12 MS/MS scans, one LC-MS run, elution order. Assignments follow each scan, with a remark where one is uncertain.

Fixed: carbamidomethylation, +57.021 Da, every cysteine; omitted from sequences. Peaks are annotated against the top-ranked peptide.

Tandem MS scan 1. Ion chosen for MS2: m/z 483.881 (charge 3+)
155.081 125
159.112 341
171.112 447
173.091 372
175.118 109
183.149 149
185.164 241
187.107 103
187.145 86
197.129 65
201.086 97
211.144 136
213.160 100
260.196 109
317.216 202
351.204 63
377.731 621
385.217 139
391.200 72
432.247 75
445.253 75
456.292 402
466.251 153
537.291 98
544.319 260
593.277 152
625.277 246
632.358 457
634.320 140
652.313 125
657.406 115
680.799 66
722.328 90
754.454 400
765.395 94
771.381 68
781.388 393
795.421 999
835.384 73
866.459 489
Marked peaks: 351.204 is y3 +GFK, 835.384 is y7, 625.277 is y11(2+), 201.086 is b2 +AE, 634.320 is y6-CH4SO, 771.381 is y7-CH4SO, 593.277 is y11-CH4SO(2+), 680.799 is y12-H2O(2+), 173.091 is a2
Proposed peptides: {"AEGDIEHM(+15.99)AEGFK": "90%"}
Mods: oxidation on M8
Formula: C61H92N16O23S
Probably mixed in: VAYSLDGLK [z=2] - 171.112 is b2, 260.196 is y2, 317.216 is y3, 432.247 is y4, 632.358 is y6, 795.421 is y7, 866.459 is y8

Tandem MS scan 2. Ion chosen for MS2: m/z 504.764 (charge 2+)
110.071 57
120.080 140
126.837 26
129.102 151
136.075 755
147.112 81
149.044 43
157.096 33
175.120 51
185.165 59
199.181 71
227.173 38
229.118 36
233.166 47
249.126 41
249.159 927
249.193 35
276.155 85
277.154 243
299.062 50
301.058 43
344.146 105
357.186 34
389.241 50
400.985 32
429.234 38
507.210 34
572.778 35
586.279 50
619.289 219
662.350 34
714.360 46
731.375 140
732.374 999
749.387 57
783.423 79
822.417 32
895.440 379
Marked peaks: 147.112 is y1 +K, 276.155 is y2 +E, 389.241 is y3 +L, 619.289 is y5 +DD, 732.374 is y6 +L, 895.440 is y7 +Y, 277.154 is b2 +LY, 129.102 is y1-H2O, 714.360 is y6-H2O, 249.159 is a2, 229.118 is internal LD, 344.146 is internal LDD, 507.210 is internal YLDD, 136.075 is Y immonium
Proposed peptides: {"LYLDDLEK": "99%"}
Mods: none
Formula: C46H73N9O16

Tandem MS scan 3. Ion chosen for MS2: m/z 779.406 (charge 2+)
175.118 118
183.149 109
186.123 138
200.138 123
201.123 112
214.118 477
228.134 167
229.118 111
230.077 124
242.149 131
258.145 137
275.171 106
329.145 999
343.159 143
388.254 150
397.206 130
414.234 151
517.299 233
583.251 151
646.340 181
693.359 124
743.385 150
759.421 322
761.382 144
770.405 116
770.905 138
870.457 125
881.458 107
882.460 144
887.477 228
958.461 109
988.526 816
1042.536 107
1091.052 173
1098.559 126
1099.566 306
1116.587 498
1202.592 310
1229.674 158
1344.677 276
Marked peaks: 275.171 is y2 +QK, 388.254 is y3 +L, 517.299 is y4 +E, 646.340 is y5 +E, 759.421 is y6 +L, 887.477 is y7 +Q, 988.526 is y8 +T, 1116.587 is y9 +Q, 1229.674 is y10 +L, 214.118 is b2 +VN, 329.145 is b3 +D, 258.145 is y2-NH3, 870.457 is y7-NH3, 1099.566 is y9-NH3, 186.123 is a2, 770.405 is precursor-H2O(2+), 770.905 is precursor-NH3(2+), 201.123 is internal DL-CO, 229.118 is internal DL, 230.077 is internal ND, 242.149 is internal LQ, 343.159 is internal NDL
Proposed peptides: {"VNDLQTQLEELQK": "99%"}
Mods: none
Formula: C66H112N18O25

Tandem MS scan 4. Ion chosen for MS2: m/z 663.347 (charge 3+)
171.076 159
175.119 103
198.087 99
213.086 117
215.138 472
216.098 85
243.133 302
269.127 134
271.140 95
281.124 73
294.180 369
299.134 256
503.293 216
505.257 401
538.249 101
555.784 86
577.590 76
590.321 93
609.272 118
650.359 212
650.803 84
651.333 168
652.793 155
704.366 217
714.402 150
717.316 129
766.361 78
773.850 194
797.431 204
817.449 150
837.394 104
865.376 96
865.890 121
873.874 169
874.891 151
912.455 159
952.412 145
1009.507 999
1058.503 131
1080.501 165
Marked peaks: 175.119 is y1 +R, 503.293 is y4 +SQI, 590.321 is y5 +S, 704.366 is y6 +N, 817.449 is y7 +L, 1058.503 is b10
Proposed peptides: {"GSVEEEKIDAILNSSQIR": "90%"}
Mods: none
Formula: C83H142N24O32
Source protein: Spermatogenesis-defective protein 39 homolog (Vipas39, G3H639)

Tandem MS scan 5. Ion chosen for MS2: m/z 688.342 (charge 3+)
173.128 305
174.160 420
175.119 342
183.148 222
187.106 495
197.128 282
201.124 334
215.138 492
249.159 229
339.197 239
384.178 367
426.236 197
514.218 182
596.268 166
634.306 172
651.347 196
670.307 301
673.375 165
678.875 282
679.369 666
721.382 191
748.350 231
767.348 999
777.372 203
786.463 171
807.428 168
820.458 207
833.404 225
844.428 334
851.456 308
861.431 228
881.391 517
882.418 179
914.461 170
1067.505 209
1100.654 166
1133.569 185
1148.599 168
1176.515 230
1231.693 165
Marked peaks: 175.119 is y1 +R, 670.307 is y5, 767.348 is y6 +P, 384.178 is y6(2+), 881.391 is y7 +N, 1067.505 is y9 +SV, 187.106 is a2, 426.236 is internal PLQS
Proposed peptides: {"DVPLQSAATLSVNPCTAYR": "90%"}
Mods: only the fixed ones
Formula: C88H143N25O30S
Source protein: Enoyl-[acyl-carrier-protein] reductase, mitochondrial (Mecr, G3H1X7)

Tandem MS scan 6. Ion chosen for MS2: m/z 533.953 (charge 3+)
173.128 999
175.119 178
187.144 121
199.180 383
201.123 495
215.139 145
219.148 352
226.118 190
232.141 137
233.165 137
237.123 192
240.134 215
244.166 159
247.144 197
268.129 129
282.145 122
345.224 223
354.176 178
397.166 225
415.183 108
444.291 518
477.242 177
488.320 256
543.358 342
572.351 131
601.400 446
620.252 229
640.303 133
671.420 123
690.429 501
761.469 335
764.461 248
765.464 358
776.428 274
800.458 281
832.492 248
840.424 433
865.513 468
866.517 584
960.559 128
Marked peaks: 175.119 is y1 +R, 232.141 is y2 +G, 345.224 is y3 +I, 444.291 is y4 +V, 543.358 is y5 +V, 690.429 is y6 +F, 761.469 is y7 +A, 832.492 is y8 +A, 960.559 is y9 +Q, 415.183 is b4, 640.303 is b6 +PQ, 282.145 is b3-H2O, 397.166 is b4-H2O, 354.176 is internal PQQ
Proposed peptides: {"EAVDPQQAAFVVIGR": "99%"}
Mods: none
Formula: C71H114N20O22
Source protein: Phosphoacetylglucosamine mutase (Pgm3, G3GTC9)

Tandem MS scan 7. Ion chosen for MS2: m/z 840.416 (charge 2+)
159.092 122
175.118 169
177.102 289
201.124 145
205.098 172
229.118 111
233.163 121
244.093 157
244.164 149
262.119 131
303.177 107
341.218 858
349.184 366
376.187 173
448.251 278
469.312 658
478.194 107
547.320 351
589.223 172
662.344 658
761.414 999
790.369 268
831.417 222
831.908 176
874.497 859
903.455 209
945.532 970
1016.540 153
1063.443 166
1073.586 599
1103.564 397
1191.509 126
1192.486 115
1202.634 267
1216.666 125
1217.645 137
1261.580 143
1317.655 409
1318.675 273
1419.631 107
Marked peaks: 175.118 is y1 +R, 349.184 is y3 +SS, 448.251 is y4 +V, 547.320 is y5 +V, 662.344 is y6 +D, 761.414 is y7 +V, 874.497 is y8 +I, 945.532 is y9 +A, 1073.586 is y10 +Q, 1202.634 is y11 +E, 1317.655 is y12 +D, 205.098 is b2 +GF, 262.119 is b3 +G, 478.194 is b5 +TD, 589.223 is b6-H2O, 177.102 is a2, 831.417 is precursor-H2O(2+), 831.908 is precursor-NH3(2+)
Proposed peptides: {"GFGTDEQAIVDVVSSR": "99%"}
Mods: none
Formula: C71H114N20O27

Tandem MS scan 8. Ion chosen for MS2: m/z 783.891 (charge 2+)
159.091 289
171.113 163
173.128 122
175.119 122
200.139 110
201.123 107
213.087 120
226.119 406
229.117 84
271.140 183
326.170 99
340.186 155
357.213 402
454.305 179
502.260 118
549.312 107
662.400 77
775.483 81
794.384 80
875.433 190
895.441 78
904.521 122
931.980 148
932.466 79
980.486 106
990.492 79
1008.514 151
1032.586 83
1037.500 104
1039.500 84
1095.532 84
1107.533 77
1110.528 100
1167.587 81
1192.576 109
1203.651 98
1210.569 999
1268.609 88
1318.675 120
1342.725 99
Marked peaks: 357.213 is y3 +PQI, 794.384 is b6, 895.441 is b7 +T, 1008.514 is b8 +L, 1095.532 is b9 +S, 1210.569 is b10 +D, 340.186 is y3-NH3, 990.492 is b8-H2O, 1192.576 is b10-H2O
Proposed peptides: {"FFLRDDTLSDPQI": "90%"}
Mods: none
Formula: C71H107N17O23

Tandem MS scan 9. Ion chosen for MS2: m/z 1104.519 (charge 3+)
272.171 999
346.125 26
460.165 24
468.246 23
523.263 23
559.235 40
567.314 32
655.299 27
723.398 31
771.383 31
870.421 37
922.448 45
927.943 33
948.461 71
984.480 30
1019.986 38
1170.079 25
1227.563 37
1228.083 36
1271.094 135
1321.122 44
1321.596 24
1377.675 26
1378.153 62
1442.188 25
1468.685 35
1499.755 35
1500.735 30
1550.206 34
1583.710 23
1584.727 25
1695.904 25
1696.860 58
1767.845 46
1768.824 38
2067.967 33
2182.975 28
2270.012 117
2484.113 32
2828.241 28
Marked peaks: 272.171 is y2 +PR, 870.421 is y16(2+), 927.943 is y17(2+) +D, 984.480 is y18(2+) +I, 1019.986 is y19(2+) +A, 1170.079 is y21(2+) +NW, 1227.563 is y22(2+) +D, 1271.094 is y23(2+) +S, 1442.188 is y26(2+) +ENV, 1550.206 is y28(2+) +TD, 771.383 is b7, 1377.675 is y12-H2O, 655.299 is b6-NH3, 346.125 is internal TDE, 460.165 is internal TDEN
Proposed peptides: {"LVTDENVSDNWAIDSSAVSDWNVGRPPDPR": "90%"}
Mods: none
Formula: C142H215N41O51

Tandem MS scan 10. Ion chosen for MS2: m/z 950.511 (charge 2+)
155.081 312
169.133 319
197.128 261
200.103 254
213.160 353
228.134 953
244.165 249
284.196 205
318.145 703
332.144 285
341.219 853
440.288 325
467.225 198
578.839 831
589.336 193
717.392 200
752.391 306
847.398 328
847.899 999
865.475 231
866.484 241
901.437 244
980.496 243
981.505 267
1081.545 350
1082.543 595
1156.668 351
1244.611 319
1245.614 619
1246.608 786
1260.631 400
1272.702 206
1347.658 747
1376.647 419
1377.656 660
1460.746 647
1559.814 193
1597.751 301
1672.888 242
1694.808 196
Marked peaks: 1260.631 is y11, 1347.658 is y12 +S, 1460.746 is y13 +L, 1559.814 is y14 +V, 1672.888 is y15 +L, 228.134 is b2 +VQ, 341.219 is b3 +L, 440.288 is b4 +V
Proposed peptides: {"VQLVLSGEDVLETLQEK": "90%"}
Mods: none
Formula: C83H142N20O30
Probably mixed in: GFPGYMYTDLATIYER [z=2] - 467.225 is y3, 752.391 is y6, 865.475 is y7, 1081.545 is y9, 1244.611 is y10

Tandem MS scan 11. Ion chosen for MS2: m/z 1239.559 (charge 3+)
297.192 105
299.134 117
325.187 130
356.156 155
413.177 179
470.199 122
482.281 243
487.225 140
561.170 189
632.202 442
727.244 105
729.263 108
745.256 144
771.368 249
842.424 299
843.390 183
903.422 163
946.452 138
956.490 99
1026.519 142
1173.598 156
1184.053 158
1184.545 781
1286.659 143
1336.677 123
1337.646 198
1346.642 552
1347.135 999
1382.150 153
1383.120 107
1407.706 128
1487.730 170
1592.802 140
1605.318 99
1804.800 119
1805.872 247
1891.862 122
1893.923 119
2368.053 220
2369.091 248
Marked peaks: 482.281 is y4, 771.368 is y7 +SSD, 842.424 is y8 +A, 1026.519 is y10 +AL, 1173.598 is y11 +F, 1336.677 is y12 +Y, 1407.706 is y13 +A, 1592.802 is y15 +GQ, 1891.862 is y18 +SPD, 946.452 is y18(2+), 1184.053 is y22(2+), 299.134 is b4, 356.156 is b5 +G, 413.177 is b6 +G, 470.199 is b7 +G, 745.256 is b9 +CD, 1337.646 is y26-NH3(2+), 727.244 is b9-H2O, 325.187 is internal PAGV
Proposed peptides: {"(+42.01)-AAGGGGGCDPLAPAGVPCAFSPDGQAYFALASSDGHLR": "90%"}
Mods: acetylation on the N-terminus
Formula: C160H238N46O53S2
Source protein: WD repeat-containing protein 43 (Wdr43, A0A8C2QNL9)

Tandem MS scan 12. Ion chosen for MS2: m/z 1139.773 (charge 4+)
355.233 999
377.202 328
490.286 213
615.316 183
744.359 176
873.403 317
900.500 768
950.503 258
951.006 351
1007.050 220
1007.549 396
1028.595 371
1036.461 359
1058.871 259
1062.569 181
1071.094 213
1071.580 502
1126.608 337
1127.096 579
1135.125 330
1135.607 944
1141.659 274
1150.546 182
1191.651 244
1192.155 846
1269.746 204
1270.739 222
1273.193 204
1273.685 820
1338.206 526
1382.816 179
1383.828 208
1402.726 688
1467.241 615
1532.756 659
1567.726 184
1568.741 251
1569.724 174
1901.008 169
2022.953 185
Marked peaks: 1567.726 is y13, 950.503 is b9, 1568.741 is y13 M+1
Proposed peptides: {"ITVEDALAHPYLEQYYDPTDEPVAEEPFTFDMELDDLPK": "60%"}
Probably mixed in: ILQMEEEYIQQLCEDIIQLKPDVVITEK [z=3] - 355.233 is b3, 377.202 is y3, 490.286 is y4, 615.316 is b5, 744.359 is b6, 873.403 is b7, 900.500 is y8, 1028.595 is y9, 1036.461 is b8, 1269.746 is y11

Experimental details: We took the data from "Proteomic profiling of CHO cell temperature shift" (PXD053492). Biological source: Cricetulus griseus. Sample conditions: strain: CHO-K1 (monoclonal antibody producing); material: cells; medium: SFM-II; treatment: temperature shift to 31 °C. Digestion enzyme: trypsin. Note that the data were acquired on Orbitrap Eclipse with HCD fragmentation.